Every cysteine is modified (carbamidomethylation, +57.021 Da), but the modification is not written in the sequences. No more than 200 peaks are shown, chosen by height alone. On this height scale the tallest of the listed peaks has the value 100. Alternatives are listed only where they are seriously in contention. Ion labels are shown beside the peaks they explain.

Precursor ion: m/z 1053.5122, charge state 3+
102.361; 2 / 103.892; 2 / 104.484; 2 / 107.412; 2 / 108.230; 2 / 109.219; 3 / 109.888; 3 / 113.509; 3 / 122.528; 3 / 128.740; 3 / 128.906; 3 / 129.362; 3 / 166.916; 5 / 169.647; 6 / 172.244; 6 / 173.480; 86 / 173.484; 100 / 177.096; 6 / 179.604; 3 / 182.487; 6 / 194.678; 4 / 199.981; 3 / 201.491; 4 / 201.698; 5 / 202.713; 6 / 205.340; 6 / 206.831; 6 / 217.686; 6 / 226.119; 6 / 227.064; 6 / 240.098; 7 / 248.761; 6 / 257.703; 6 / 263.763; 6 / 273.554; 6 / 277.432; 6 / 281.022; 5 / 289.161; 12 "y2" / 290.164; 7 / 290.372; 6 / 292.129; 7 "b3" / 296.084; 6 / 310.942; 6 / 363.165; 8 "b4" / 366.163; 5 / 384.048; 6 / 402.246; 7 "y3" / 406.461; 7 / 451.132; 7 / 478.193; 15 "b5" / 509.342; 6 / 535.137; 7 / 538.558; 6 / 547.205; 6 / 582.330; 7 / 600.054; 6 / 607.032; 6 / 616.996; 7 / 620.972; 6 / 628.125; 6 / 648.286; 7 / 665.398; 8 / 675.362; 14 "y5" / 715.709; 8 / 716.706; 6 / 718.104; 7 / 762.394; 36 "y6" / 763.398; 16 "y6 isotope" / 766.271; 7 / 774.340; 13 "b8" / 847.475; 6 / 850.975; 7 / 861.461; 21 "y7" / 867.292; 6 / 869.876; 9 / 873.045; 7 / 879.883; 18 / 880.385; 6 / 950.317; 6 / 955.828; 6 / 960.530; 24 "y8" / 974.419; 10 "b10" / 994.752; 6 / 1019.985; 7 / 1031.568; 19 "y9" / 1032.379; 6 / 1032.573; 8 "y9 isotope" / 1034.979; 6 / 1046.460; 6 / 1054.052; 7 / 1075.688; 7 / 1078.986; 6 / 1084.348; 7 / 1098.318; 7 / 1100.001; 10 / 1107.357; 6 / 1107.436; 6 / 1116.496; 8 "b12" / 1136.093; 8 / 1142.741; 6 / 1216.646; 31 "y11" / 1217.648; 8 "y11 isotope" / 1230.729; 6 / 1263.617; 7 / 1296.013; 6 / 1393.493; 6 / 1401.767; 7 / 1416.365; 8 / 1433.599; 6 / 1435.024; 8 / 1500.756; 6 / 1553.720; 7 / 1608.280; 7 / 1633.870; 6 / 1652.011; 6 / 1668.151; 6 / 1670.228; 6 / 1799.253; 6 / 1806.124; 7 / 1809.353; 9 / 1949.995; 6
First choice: SGFADPQAAEAAGEEQQAALGQAVVSCLLNR (prob. 90%)
Modifications: only the fixed ones
Chemical formula: C132H212N40O48S
Calculated monoisotopic mass: 3157.5098 Da
Explained intensity: 24%
From protein: peptidylprolyl isomerase (CHLRE_01g047700v5, A8HN48)
Protein's organism: Chlamydomonas reinhardtii

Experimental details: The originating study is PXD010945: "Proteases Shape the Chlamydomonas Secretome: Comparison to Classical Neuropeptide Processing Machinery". The sample analysed here came from Chlamydomonas reinhardtii. Conditions of this sample: material: soluble secretome of mating gametes; extract: SDS-PAGE gel slice, tryptic digest. Proteins were subjected to digestion with trypsin. Spectra were recorded on Orbitrap Fusion using HCD fragmentation.